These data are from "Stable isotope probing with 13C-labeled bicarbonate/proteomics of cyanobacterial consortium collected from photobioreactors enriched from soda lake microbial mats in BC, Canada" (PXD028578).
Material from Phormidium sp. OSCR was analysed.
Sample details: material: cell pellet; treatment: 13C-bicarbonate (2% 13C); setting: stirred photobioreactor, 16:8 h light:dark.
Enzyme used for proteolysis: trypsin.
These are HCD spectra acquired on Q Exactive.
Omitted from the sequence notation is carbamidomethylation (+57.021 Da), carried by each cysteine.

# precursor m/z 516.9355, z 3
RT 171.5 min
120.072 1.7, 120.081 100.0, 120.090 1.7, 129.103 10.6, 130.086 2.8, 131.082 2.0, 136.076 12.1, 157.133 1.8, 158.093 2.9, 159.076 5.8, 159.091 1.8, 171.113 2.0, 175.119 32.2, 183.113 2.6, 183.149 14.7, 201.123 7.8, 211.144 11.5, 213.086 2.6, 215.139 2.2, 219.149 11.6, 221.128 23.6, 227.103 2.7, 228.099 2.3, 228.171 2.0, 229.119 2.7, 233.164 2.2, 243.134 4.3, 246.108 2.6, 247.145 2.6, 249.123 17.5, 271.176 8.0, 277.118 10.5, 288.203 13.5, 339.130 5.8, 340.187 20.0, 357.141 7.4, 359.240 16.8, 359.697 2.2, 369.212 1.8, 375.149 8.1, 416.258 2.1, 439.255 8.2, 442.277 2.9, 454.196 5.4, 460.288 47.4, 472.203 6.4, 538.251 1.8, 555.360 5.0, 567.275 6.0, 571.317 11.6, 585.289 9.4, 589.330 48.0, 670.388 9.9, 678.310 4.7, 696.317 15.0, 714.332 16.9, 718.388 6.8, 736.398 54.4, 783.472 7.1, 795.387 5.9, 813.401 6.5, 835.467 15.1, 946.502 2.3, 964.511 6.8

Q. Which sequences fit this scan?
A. TGSEPLEVFETAIR, high

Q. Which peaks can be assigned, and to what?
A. y1 = 175.119, y2 = 288.203, y3 = 359.240, y4 = 460.288, y5 = 589.330, y6 = 736.398, y7 = 835.467, y8 = 964.511, b2 = 159.076, b3 = 246.108, b4 = 375.149, b5 = 472.203, b6 = 585.289, b7 = 714.332, b8 = 813.401, y1-NH3 = 158.093, y2-NH3 = 271.176, y4-H2O = 442.277, y5-H2O = 571.317, y6-H2O = 718.388, y6-H2O 2+ = 359.697, y8-H2O = 946.502, b3-H2O = 228.099, b4-H2O = 357.141, b5-H2O = 454.196, b6-H2O = 567.275, b7-H2O = 696.317, b8-H2O = 795.387, a2 = 131.082, int PL-CO = 183.149, int EV-CO = 201.123, int PL = 211.144, int LE-CO = 215.139, int VF-CO = 219.149, int EP = 227.103, int EV = 229.119, int LE = 243.134, int VF = 247.145, int FE-CO = 249.123, int FE = 277.118, int EPL = 340.187, int PLEV = 439.255, imm. F = 120.081

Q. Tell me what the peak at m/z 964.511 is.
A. The identity of the m/z 964.511 peak is y8: the last 8 residues (EVFETAIR), charge 1+.